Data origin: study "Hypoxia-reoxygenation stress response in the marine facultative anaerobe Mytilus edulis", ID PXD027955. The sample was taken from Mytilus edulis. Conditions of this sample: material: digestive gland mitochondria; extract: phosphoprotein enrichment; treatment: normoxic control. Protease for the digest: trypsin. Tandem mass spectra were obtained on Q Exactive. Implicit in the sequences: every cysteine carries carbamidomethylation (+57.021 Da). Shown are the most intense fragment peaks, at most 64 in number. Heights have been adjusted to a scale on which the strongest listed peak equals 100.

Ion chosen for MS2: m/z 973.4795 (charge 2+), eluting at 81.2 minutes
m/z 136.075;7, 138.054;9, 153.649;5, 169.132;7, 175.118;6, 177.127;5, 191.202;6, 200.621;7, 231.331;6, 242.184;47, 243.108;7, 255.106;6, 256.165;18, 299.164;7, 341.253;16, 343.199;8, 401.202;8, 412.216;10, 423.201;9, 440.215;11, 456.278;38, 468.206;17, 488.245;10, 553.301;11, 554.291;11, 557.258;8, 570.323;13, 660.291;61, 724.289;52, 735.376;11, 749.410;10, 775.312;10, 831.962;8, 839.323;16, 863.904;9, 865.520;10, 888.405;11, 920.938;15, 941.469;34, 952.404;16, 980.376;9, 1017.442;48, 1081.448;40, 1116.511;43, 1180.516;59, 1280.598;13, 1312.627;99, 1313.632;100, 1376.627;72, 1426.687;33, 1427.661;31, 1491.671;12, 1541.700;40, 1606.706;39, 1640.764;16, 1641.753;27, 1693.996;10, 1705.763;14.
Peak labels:
m/z 1313.63: y12-CH4SO M+1
m/z 1312.63: y12-CH4SO
m/z 1376.63: y12
m/z 660.29: y6-CH4SO
m/z 1180.52: y10
m/z 724.29: y6
m/z 1017.44: y9-CH4SO
m/z 242.18: b2
m/z 1116.51: y10-CH4SO
m/z 1541.70: y14-CH4SO
m/z 1081.45: y9
m/z 456.28: b4
m/z 1641.75: y15-CH4SO M+1
m/z 1640.76: y15-CH4SO
m/z 839.32: y7
m/z 952.40: y8
m/z 341.25: b3
m/z 570.32: b5
m/z 553.30: b5-NH3
m/z 888.41: y8-CH4SO
m/z 865.52: b8
m/z 488.25: y4-CH4SO
m/z 749.41: b7-NH3
m/z 423.20: y3
m/z 343.20: int. KVD
m/z 175.12: y1
Proposed peptide: IKVDNPVVELDGDEM(+15.99)TR
Confidence: confident
Alternatives: -
Modified residues: oxidation on M15 | Precursor error: -0.9 ppm | Intensity explained: 69% | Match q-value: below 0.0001 | Protein: Isocitrate dehydrogenase [NADP] (MEDL_67662, A0A8S3VHW6) | Residues: 42-58 | Order taken from the database: I1-K2, P6-V7, G12-E14, M15-T16